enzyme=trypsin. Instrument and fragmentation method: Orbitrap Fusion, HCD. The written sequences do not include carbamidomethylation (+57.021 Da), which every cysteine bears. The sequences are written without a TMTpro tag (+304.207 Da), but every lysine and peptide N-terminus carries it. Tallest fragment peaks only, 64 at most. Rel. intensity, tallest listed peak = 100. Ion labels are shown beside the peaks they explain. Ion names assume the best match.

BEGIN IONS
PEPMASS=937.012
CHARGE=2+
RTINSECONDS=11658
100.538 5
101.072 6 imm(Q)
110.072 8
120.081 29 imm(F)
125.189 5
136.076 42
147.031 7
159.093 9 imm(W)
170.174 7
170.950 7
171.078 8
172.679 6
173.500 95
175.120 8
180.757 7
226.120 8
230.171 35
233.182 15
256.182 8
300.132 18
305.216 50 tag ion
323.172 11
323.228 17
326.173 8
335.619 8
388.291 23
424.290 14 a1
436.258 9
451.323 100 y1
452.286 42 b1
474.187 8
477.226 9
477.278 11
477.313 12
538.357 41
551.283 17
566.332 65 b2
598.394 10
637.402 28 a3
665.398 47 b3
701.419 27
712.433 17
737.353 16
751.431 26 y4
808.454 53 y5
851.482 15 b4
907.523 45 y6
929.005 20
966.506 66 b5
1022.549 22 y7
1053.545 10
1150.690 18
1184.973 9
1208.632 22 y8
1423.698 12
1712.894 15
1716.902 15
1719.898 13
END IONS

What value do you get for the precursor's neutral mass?
(m/z − 1.00728) × 2 = 1872.009 Da.

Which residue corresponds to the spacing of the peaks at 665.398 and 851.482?
Gap: 186.084 | Match: tryptophan (W) | Residue mass: 186.079

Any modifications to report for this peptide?
No, there is none to report.

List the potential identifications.
FNVWDVGGQDK (near certain, 99%)

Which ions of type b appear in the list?
b1, b2, b3, b4 and b5.

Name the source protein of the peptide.
ADP-ribosylation factor 6 (Arf6, P62331), residues 59 to 69.